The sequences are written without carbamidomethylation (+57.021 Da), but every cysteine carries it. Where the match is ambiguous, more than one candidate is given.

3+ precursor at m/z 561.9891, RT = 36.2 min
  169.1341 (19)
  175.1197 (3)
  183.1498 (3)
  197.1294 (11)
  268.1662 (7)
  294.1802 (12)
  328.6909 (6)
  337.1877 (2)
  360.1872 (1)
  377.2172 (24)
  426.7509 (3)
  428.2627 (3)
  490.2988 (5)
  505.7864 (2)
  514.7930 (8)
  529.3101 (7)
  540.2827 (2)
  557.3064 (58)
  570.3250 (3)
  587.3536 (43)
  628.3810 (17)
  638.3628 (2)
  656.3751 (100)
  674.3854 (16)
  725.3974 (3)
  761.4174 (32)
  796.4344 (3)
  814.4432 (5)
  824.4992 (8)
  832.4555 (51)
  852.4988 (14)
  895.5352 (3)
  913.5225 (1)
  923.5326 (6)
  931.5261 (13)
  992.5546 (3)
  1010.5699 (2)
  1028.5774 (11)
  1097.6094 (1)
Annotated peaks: {"y1": 175.1197, "y3": 377.2172, "y4": 490.2988, "y5": 587.3536, "y5^2": 294.1802, "y6": 674.3854, "y7": 761.4174, "y8": 832.4555, "y9": 931.5261, "y10": 1028.5774, "y10^2": 514.7930, "b4": 428.2627, "b5": 557.3064, "b6": 656.3751, "b6^2": 328.6909, "b8": 852.4988, "b8^2": 426.7509, "b9": 923.5326, "b10": 1010.5699, "b10^2": 505.7864, "b11": 1097.6094, "y3-17": 360.1872, "y5-17": 570.3250, "y8-18": 814.4432, "b5-17": 540.2827, "b6-18": 638.3628, "b10-18": 992.5546, "a5": 529.3101, "a6": 628.3810, "a8": 824.4992, "a9": 895.5352, "int. VP-28": 169.1341, "int. VP": 197.1294, "int. PVA": 268.1662}
Best hit: RLSAEVPVASSPITTR
Confidence: very strong
Chemical formula: C72H126N22O24
Share of listed intensity explained: 98%
Bond coverage: 11 of 15
From protein: Cell division cycle protein 20 homolog B (CDC20B, Q86Y33)
Observed mass: 1682.945 Da
Residues the ladder does not order: R1-A4

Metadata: Source species: Homo sapiens. The enzyme used for digestion was trypsin. How were the ions fragmented? By HCD.